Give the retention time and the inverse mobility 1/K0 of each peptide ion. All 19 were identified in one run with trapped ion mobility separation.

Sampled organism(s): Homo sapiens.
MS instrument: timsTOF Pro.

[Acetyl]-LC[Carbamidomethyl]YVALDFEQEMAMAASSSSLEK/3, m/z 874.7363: 92.3 min, 1/K0 1.093
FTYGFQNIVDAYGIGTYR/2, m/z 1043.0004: 90.2 min, 1/K0 1.209
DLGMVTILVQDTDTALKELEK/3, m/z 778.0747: 110.1 min, 1/K0 1.002
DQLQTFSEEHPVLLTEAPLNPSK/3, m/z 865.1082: 75.2 min, 1/K0 0.992
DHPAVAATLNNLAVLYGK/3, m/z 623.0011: 75.6 min, 1/K0 0.856
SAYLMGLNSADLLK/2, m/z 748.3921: 77.7 min, 1/K0 1.045
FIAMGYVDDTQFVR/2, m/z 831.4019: 74.0 min, 1/K0 1.082
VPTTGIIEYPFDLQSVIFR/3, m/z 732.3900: 105.1 min, 1/K0 0.965
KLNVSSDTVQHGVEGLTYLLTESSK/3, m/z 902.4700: 79.9 min, 1/K0 1.012
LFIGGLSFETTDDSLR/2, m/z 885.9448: 84.5 min, 1/K0 1.126
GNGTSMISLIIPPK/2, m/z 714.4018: 85.2 min, 1/K0 0.989
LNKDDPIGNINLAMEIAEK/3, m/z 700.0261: 75.8 min, 1/K0 0.879
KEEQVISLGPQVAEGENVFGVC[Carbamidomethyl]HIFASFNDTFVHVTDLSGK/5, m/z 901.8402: 102.6 min, 1/K0 1.054
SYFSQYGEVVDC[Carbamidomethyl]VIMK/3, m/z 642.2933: 83.6 min, 1/K0 0.906
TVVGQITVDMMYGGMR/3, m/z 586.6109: 79.6 min, 1/K0 0.877
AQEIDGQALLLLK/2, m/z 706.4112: 73.1 min, 1/K0 1.018
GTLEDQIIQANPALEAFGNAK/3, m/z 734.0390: 86.1 min, 1/K0 1.009
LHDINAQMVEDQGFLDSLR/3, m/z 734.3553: 74.5 min, 1/K0 0.907
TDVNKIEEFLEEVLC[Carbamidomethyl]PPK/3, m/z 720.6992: 105.7 min, 1/K0 0.949